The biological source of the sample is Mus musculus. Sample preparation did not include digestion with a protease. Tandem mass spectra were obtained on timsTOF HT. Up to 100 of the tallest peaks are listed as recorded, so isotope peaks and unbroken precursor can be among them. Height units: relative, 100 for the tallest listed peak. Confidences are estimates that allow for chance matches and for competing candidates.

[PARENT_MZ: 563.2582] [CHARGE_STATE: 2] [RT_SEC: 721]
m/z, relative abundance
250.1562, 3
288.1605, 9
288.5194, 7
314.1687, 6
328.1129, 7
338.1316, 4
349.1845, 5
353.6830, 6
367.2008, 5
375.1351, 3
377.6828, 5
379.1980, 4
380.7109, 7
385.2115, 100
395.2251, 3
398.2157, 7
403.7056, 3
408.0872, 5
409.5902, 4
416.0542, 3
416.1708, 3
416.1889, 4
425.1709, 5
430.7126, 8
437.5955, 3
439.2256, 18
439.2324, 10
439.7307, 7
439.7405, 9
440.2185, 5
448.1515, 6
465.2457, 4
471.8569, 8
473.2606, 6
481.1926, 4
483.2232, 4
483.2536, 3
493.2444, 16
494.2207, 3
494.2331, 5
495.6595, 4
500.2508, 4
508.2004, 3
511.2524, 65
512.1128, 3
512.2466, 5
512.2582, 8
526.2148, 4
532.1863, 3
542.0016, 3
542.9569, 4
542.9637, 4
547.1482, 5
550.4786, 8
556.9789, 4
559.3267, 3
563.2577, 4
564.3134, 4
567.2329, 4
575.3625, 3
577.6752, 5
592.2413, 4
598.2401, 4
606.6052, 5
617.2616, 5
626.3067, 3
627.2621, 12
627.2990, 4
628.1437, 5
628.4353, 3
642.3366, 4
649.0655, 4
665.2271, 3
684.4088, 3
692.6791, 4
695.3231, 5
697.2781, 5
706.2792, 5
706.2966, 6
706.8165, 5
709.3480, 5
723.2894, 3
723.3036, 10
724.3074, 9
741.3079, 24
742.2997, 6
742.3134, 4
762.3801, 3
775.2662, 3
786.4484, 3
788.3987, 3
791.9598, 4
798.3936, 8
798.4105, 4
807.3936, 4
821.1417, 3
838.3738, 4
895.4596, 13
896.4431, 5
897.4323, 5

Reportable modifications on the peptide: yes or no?
No modification to report.

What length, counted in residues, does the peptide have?
Residues: 11.

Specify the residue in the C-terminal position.
A (alanine).

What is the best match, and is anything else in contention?
DDPPTTNPPTA, 99%

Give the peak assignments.
ion	m/z
y3	288.1605
b3	328.1129
y4-18	367.2008
y4	385.2115
b4	425.1709
b5-18	508.2004
PPTTN internal	511.2524
PPTTN internal+i	512.2582
b5	526.2148
parent(2+)	563.2577
b6	627.2621
b7-18	723.2894
b7	741.3079
b7+i	742.3134
y8	798.3936
b8	838.3738
y9	895.4596

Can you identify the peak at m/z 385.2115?
The peak at m/z 385.2115 belongs to y4, i.e. the last 4 residues (PPTA), charge 1+.